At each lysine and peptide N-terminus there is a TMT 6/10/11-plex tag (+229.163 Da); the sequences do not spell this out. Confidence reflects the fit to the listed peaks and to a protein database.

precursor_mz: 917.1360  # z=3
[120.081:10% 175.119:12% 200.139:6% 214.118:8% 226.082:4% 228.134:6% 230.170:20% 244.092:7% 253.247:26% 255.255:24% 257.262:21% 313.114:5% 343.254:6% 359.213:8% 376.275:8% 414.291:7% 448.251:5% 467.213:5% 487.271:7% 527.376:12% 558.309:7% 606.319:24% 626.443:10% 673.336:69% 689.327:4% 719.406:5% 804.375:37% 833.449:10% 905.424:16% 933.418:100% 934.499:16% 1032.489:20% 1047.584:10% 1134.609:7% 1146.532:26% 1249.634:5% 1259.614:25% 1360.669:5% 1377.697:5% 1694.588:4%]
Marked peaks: 175.12 [y1], 200.14 [NL-CO internal], 214.12 [VN internal], 228.13 [NL internal], 230.17 [cleaved tag], 244.09 [QD internal], 359.21 [b1], 448.25 [y4], 487.27 [b2], 558.31 [b3], 606.32 [y6], 673.34 [b4], 719.41 [y7], 804.38 [b5], 833.45 [y8], 905.42 [a6], 933.42 [b6], 934.50 [y9], 1032.49 [b7], 1047.58 [y10], 1134.61 [y11], 1146.53 [b8], 1249.63 [y12], 1259.61 [b9], 1360.67 [y13-NH3], 1377.70 [y13]
First choice: EQADMEVNLLQDSLTNIGTATTR
Probability: 99%
Molecular formula: C111[13C]4H194N31[15N]O43S | Error: +2.1 ppm | Cleavages seen: 19 of 22 | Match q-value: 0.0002 | Measured neutral mass: 2748.386 Da | Order not fixed by the main ion series: G18-T19, A20-T22

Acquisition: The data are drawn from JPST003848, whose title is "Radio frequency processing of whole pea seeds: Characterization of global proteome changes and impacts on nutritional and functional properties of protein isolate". Sample: Lathyrus oleraceus subsp. oleraceus. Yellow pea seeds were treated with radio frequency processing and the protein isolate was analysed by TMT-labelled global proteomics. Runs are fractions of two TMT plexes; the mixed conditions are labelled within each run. Conditions of this sample: material: seed protein isolate. Protease for the digest: trypsin. Spectra from Q Exactive.